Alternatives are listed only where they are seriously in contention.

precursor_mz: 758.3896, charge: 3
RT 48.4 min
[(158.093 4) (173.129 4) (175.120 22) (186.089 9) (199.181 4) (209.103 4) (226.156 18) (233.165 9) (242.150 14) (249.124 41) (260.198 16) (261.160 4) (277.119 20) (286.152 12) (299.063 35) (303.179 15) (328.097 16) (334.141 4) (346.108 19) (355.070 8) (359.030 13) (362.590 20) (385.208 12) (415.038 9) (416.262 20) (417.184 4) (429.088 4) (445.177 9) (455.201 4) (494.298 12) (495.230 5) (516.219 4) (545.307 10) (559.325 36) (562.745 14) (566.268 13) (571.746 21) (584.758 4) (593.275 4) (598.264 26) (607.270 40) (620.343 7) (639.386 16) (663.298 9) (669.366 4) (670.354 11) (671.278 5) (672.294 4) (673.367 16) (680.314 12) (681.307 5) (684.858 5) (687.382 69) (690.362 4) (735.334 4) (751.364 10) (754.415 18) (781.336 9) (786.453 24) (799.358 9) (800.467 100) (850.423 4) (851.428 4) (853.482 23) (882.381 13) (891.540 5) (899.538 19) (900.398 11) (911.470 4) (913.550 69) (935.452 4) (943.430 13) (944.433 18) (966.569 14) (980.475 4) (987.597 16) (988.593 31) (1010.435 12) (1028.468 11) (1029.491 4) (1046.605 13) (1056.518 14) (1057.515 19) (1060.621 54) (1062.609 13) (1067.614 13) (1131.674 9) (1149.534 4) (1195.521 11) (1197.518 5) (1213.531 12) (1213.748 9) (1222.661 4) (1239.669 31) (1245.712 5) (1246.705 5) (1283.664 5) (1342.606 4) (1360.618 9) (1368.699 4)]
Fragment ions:
y(1) 175.12
y(2) 303.18
y(3) 416.26
y(4) 559.33
y(5) 687.38
y(6) 800.47
y(7) 913.55
y(8) 1060.62
y(9) 1131.67
y(10) 1245.71
b(6) 671.28
b(7) 799.36
b(8) 900.40
b(9) 1028.47
b(10)++ 571.75
b(11) 1213.53
b(11)++ 607.27
b(12) 1360.62
y(1)-NH3 158.09
y(2)-NH3 286.15
y(5)-H2O 669.37
y(5)-NH3 670.35
b(3)-H2O 346.11
b(4)-H2O 445.18
b(5)-H2O 516.22
b(7)-H2O 781.34
b(8)-H2O 882.38
b(9)-H2O 1010.44
b(10)-H2O++ 562.75
b(11)-CH4SO 1149.53
b(11)-H2O 1195.52
b(11)-H2O++ 598.26
b(12)-H2O 1342.61
b(12)-NH3++ 672.29
int(NA) 186.09
int(AH) 209.10
int(FL-CO) 233.17
int(LQ) 242.15
int(FL) 261.16
int(LQE(+14.02)) 385.21
y(10) isotope 1246.71
Candidates, best first:
1. ESM(+15.99)VAHQTQNAFLLQE(+14.02)IQR - 0.90
Formula: C97H157N29O32S
Monoisotopic mass: 2272.1270 Da
Intensity explained: 51%
Bond coverage: 13 of 18
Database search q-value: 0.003
From protein: PH domain-containing protein DDB_G0275795 (DDB_G0275795, Q1ZXL0)
Residues: 679-697
Species: Dictyostelium discoideum
Neutral mass: 2272.147 Da
Stretches of unproven order: E1-H6

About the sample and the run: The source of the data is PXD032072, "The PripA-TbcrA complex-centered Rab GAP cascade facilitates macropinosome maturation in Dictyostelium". The sample was obtained from Dictyostelium discoideum. The proteins underwent trypsin digestion. Fragmentation by HCD; spectra measured on Q Exactive.